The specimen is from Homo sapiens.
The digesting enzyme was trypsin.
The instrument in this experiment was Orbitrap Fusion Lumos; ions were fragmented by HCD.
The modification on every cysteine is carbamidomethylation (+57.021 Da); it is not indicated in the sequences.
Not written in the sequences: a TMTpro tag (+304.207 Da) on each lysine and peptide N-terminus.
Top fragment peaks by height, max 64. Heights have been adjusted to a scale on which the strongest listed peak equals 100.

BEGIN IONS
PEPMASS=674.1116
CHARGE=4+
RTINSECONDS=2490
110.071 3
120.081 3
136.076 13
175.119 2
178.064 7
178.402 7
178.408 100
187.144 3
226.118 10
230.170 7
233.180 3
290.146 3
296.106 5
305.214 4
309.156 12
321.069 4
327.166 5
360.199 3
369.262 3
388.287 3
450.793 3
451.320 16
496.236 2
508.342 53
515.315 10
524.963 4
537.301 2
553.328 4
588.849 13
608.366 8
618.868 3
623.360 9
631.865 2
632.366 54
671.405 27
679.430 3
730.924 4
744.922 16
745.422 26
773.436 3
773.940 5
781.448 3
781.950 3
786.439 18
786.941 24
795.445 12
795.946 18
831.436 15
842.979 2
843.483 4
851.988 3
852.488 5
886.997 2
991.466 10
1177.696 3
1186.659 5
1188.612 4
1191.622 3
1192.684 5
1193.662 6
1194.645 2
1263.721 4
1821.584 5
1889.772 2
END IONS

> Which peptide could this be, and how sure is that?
{"KYEFSPQTLCCYGK": "99%"}

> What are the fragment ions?
451.320 = y_1, 508.342 = y_2, 671.405 = y_3, 831.436 = y_4, 991.466 = y_5, 496.236 = y_5 2+, 369.262 = b_1 2+, 450.793 = b_2 2+, 515.315 = b_3 2+, 588.849 = b_4 2+, 1263.721 = b_5, 632.366 = b_5 2+, 744.922 = b_7 2+, 795.445 = b_8 2+, 851.988 = b_9 2+, 623.360 = b_5-H2O 2+, 786.439 = b_8-H2O 2+, 842.979 = b_9-H2O 2+, 226.118 = internal PQ, 309.156 = internal PQT-H2O, 321.069 = internal CC, 327.166 = internal PQT, 120.081 = F immonium, 136.076 = Y immonium, 305.214 = tag ion, 745.422 = b_7 2+ 13C, 786.941 = b_8-H2O 2+ 13C, 795.946 = b_8 2+ 13C, 843.483 = b_9-H2O 2+ 13C, 852.488 = b_9 2+ 13C